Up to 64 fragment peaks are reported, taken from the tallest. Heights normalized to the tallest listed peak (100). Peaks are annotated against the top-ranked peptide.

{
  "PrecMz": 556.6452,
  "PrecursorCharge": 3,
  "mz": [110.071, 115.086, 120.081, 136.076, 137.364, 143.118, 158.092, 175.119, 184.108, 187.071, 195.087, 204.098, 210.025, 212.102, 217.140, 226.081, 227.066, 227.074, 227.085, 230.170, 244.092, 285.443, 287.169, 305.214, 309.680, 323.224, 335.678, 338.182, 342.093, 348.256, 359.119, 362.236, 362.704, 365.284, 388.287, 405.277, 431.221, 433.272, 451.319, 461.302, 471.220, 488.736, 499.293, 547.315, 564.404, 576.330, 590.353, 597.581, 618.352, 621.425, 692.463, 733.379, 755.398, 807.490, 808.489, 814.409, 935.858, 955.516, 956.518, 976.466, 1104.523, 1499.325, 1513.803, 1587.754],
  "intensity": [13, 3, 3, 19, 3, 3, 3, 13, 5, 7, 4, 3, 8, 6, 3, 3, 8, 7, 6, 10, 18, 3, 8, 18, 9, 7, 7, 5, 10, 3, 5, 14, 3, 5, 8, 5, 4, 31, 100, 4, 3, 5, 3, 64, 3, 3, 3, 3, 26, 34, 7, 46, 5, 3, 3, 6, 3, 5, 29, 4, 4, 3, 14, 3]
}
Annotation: [(451.319, "y1"), (564.404, "y2"), (621.425, "y3"), (692.463, "y4"), (807.490, "y5"), (362.236, "b1"), (433.272, "b2"), (547.315, "b3"), (618.352, "b4"), (733.379, "b5"), (976.466, "b7"), (1104.523, "b9"), (405.277, "a2"), (187.071, "int. AD"), (244.092, "int. DQ"), (359.119, "int. DQD"), (305.214, "intact tag")]
Best match: [TMTpro]-GANADQDAGIK[TMTpro]
P(correct): 99%
Modified residues: a TMTpro tag on the N-terminus and a TMTpro tag on K11; Molecular formula: C58[13C]14H120N16[15N]4O24; Theoretical neutral mass: 1666.9135 Da; Precursor mass error: +0.1 ppm; Matched intensity: 57%; Bonds covered: 10 of 10; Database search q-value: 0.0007; Stretches of unproven order: none

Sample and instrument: The sample was digested using trypsin. MS used: Orbitrap Exploris 480. Peaks come from MaxQuant's processed lists, in which most multiply charged fragments are given as 1+.